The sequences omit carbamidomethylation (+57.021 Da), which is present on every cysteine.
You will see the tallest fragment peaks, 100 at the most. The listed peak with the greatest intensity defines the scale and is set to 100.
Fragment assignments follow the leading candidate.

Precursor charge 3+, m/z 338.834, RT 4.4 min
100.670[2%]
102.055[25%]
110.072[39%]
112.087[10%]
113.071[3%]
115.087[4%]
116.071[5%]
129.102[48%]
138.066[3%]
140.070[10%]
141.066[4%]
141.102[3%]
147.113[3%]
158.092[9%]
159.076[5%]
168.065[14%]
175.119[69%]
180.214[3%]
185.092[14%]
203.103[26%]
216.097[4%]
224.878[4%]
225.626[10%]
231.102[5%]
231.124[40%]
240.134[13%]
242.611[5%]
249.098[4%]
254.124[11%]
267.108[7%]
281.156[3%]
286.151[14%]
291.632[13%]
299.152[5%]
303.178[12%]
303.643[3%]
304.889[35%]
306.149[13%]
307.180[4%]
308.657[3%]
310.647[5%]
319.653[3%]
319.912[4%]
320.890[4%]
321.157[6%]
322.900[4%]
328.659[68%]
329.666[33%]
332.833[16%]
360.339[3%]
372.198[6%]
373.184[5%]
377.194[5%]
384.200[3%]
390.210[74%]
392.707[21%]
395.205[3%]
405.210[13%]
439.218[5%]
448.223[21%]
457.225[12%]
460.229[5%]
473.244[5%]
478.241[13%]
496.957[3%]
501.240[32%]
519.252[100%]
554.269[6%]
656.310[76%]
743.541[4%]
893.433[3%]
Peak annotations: 175.119: y1, 303.178: y2, 390.210: y3, 519.252: y4, 656.310: y5, 328.659: y5^2+, 392.707: y6^2+, 457.225: y7^2+, 158.092: y1-NH3, 286.151: y2-NH3, 372.198: y3-H2O, 373.184: y3-NH3, 501.240: y4-H2O, 319.653: y5-H2O^2+, 448.223: y7-H2O^2+, 478.241: b4-H2O, 203.103: a2, 332.833: precursor-H2O^3+, 216.097: SQ internal, 249.098: HE-H2O internal, 267.108: HE internal, 377.194: EKH-H2O internal, 395.205: EKH internal, 102.055: Imm-E, 110.072: Imm-H, 112.087: Imm-R-NH3
Proposed sequence: TEKHESQR
How sure: 90%
Not ruled out: none in contention
Bonds covered: 7 of 7
Measured neutral mass: 1013.480 Da
Residues the ladder does not order: none

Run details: The analysed material came from Homo sapiens. The experiment used HCD for fragmentation.